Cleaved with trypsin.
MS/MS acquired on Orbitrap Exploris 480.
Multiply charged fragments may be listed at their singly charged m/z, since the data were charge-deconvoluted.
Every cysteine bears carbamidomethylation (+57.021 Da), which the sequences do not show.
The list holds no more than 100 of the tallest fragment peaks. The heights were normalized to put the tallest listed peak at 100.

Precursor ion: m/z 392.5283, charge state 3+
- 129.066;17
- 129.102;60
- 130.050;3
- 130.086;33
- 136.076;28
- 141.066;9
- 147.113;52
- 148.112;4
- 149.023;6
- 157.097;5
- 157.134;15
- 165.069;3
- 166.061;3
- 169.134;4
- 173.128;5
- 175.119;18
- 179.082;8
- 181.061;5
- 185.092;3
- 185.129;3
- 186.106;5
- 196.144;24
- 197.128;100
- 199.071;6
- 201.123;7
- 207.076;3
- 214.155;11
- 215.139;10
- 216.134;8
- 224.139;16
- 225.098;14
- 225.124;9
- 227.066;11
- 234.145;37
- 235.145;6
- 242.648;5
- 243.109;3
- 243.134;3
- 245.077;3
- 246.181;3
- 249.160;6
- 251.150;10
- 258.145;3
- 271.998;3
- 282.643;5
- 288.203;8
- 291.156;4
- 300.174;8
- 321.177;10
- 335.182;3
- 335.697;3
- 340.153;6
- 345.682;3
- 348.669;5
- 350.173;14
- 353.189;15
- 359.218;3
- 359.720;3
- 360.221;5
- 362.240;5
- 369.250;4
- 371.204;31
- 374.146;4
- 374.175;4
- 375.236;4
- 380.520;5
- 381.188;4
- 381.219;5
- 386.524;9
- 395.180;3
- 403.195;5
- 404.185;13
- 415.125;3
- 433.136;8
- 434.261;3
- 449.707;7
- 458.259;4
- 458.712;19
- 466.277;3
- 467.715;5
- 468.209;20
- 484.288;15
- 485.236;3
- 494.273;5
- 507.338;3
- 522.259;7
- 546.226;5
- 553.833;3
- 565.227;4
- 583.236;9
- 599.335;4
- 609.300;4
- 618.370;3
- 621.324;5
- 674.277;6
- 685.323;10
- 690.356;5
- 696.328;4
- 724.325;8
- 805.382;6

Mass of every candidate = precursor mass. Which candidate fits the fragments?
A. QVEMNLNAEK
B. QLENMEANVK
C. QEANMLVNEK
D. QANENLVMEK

Choose B, QLENMEANVK. Tally of matched b and y ions: 1 for A, 8 for B, 1 for C and 1 for D.

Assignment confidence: confident
Peak annotations: y1-H2O (129.10), y1-NH3 (130.09), y1 (147.11), a2 (214.16), y4²⁺ (216.13), b2-H2O (224.14), b2-NH3 (225.12), y2 (246.18), y3 (360.22), prec-H2O³⁺ (386.52), y7²⁺ (403.20), y8-H2O²⁺ (458.71), y8²⁺ (467.72), b4-NH3 (468.21), b4 (485.24), y7 (805.38)